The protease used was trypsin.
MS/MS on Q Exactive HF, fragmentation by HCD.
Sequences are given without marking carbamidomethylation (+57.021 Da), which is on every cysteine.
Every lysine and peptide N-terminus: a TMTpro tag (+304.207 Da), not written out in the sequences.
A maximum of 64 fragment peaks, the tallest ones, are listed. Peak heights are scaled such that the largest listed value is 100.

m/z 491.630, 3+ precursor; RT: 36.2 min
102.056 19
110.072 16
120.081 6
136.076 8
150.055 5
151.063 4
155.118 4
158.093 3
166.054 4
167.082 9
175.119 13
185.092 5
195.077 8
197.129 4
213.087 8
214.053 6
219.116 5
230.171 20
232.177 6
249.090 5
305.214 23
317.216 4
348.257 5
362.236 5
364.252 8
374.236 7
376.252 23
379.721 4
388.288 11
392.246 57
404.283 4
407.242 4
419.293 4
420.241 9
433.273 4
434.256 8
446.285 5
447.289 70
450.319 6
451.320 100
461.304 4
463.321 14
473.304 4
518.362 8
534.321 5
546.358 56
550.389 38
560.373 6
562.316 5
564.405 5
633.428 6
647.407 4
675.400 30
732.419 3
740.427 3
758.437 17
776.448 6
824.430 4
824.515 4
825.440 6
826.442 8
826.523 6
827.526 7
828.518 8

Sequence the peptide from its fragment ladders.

Precursor: m/z 491.630; charge: 3+; neutral mass: 1471.868 Da.

Beginning at a proton (1.007), read the b ions from the N-terminus:
b1 376.252: +375.245 = A with the terminal +304.21
b2 447.289: +71.037 = A
b3 546.358: +99.069 = V
b4 675.400: +129.042 = E
b5 776.448: +101.048 = T
Final b -> MH+ less water: 678.42 = an unresolved gap

What the steps support is AAVET{678.42}; they leave the rest open.

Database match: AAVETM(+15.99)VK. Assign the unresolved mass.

M(+15.99)VK(+304.21) accounts for the 678.42 gap (calc. 678.406).
The peptide's calculated mass is 1471.857 Da.

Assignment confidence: fairly confident
What each peak is:
451.32	y1
447.29	b2
546.36	b3
550.39	y2
675.40	b4
305.21	intact tag
376.25	b1
102.06	imm E
758.44	b5-H2O
518.36	a3
633.43	y3-CH4SO
776.45	b5
348.26	a1
249.09	internal-TM(+15.99)
647.41	a4
419.29	a2